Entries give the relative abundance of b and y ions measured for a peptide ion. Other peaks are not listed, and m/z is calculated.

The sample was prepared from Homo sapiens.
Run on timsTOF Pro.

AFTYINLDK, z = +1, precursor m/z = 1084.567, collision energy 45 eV
mz[320.160]=459 <b3>
mz[483.224]=702 <b4>
mz[489.267]=513 <y4>
mz[596.308]=391 <b5>
mz[602.351]=135 <y5>
mz[710.351]=999 <b6>
mz[765.414]=594 <y6>
mz[823.435]=324 <b7>
mz[938.462]=526 <b8>

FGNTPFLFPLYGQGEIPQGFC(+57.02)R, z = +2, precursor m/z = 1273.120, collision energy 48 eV
mz[319.140]=264 <b3>
mz[335.150]=241 <y2>
mz[420.188]=815 <b4>
mz[517.241]=310 <b5>
mz[539.240]=459 <y4>
mz[664.309]=999 <b6>
mz[667.298]=574 <y5>
mz[764.351]=850 <y6>
mz[777.393]=609 <b7>
mz[924.461]=632 <b8>
mz[1063.499]=758 <y9>
mz[1134.598]=287 <b10>
mz[1248.579]=241 <y11>
mz[1297.662]=253 <b11>

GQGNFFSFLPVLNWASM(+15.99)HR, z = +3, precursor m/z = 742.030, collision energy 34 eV
mz[243.109]=482 <b3>
mz[312.178]=646 <y2>
mz[357.152]=388 <b4>
mz[402.185]=612 <y6^2>
mz[459.206]=801 <y7^2>
mz[459.213]=413 <y3>
mz[504.220]=112 <b5>
mz[546.245]=258 <y4>
mz[613.809]=999 <y10^2>
mz[617.282]=646 <y5>
mz[670.351]=474 <y11^2>
mz[743.885]=663 <y12^2>
mz[787.401]=637 <y13^2>
mz[803.362]=474 <y6>
mz[860.935]=680 <y14^2>
mz[917.405]=327 <y7>
mz[934.469]=577 <y15^2>
mz[991.491]=336 <y16^2>
mz[1020.001]=241 <y17^2>
mz[1030.489]=198 <y8>
mz[1194.594]=103 <b11>
mz[1226.610]=327 <y10>

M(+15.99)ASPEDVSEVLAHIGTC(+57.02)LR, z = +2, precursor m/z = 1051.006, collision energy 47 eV
mz[448.234]=630 <y3>
mz[532.207]=178 <b5>
mz[606.303]=794 <y5>
mz[719.387]=999 <y6>
mz[746.303]=712 <b7>
mz[856.446]=547 <y7>
mz[927.483]=342 <y8>
mz[1040.567]=506 <y9>
mz[1061.446]=739 <b10>
mz[1139.635]=725 <y10>
mz[1268.678]=684 <y11>

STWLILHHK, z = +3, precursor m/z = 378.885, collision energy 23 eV
mz[284.172]=999 <y2>
mz[380.745]=523 <y6^2>
mz[421.231]=595 <y3>
mz[488.250]=341 <b4>
mz[534.315]=587 <y4>
mz[647.399]=936 <y5>
mz[760.483]=547 <y6>